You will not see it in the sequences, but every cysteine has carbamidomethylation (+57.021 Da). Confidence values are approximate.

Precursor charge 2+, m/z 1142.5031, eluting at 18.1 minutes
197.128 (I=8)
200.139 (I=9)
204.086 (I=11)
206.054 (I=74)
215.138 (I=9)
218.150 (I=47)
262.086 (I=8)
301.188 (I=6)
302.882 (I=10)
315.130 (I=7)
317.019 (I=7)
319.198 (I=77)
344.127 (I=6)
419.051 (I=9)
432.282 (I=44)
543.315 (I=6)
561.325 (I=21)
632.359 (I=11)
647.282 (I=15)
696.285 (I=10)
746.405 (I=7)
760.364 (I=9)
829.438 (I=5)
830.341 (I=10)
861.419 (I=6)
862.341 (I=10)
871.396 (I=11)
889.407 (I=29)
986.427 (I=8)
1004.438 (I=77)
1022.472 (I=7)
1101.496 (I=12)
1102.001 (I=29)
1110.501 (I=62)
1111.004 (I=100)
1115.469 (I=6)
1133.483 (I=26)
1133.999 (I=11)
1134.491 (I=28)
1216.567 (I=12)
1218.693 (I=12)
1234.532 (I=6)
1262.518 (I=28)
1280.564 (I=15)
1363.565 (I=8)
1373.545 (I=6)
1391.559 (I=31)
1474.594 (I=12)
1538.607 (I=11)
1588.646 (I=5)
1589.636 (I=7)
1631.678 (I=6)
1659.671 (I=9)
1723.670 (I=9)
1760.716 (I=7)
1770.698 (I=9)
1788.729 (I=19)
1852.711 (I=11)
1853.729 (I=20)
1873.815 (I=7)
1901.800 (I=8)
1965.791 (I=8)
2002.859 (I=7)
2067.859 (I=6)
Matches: {"EMTERLEDEEEM[Oxidation]NAELTAK": 0.99}
Modified residues: oxidation on M12 | Molecular formula: C91H150N24O40S2 | Matched intensity: 81% | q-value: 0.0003 | Observed mass: 2282.992 Da | Order not fixed by the main ion series: E1-R5, A18-K19
Fragment ions:
197.128 (I=8) "internal LT-H2O"
200.139 (I=9) "y2-H2O"
204.086 (I=11) "?"
206.054 (I=74) "?"
215.138 (I=9) "internal LT"
218.150 (I=47) "y2"
262.086 (I=8) "internal M[Oxidation]N"
301.188 (I=6) "y3-H2O"
302.882 (I=10) "?"
315.130 (I=7) "internal NAE"
317.019 (I=7) "?"
319.198 (I=77) "y3"
344.127 (I=6) "b3-H2O"
419.051 (I=9) "?"
432.282 (I=44) "y4"
543.315 (I=6) "y5-H2O"
561.325 (I=21) "y5"
632.359 (I=11) "y6"
647.282 (I=15) "b5"
696.285 (I=10) "b11^2"
746.405 (I=7) "y7"
760.364 (I=9) "b6"
829.438 (I=5) "y8-CH4SO"
830.341 (I=10) "?"
861.419 (I=6) "?"
862.341 (I=10) "b14^2"
871.396 (I=11) "b7-H2O"
889.407 (I=29) "b7"
986.427 (I=8) "b8-H2O"
1004.438 (I=77) "b8"
1022.472 (I=7) "y9"
1101.496 (I=12) "?"
1102.001 (I=29) "?"
1110.501 (I=62) "p-CH4SO^2"
1111.004 (I=100) "p-CH4SO^2 13C"
1115.469 (I=6) "b9-H2O"
1133.483 (I=26) "b9"
1133.999 (I=11) "p-NH3^2"
1134.491 (I=28) "y10-NH3"
1216.567 (I=12) "y11-CH4SO"
1218.693 (I=12) "?"
1234.532 (I=6) "a10"
1262.518 (I=28) "b10"
1280.564 (I=15) "y11"
1363.565 (I=8) "a11"
1373.545 (I=6) "b11-H2O"
1391.559 (I=31) "b11"
1474.594 (I=12) "b12-CH4SO"
1538.607 (I=11) "b12"
1588.646 (I=5) "b13-CH4SO"
1589.636 (I=7) "b13-CH4SO 13C"
1631.678 (I=6) "?"
1659.671 (I=9) "b14-CH4SO"
1723.670 (I=9) "b14"
1760.716 (I=7) "?"
1770.698 (I=9) "?"
1788.729 (I=19) "b15-CH4SO"
1852.711 (I=11) "b15"
1853.729 (I=20) "b15 13C"
1873.815 (I=7) "?"
1901.800 (I=8) "b16-CH4SO"
1965.791 (I=8) "b16"
2002.859 (I=7) "b17-CH4SO"
2067.859 (I=6) "?"

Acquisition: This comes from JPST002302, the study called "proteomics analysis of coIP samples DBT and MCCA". The sample was prepared from Mus musculus. Sample conditions: genotype: wild type; treatment: IgG control pull-down. The digesting enzyme was trypsin. The instrument in this experiment was Q Exactive; ions were fragmented by HCD.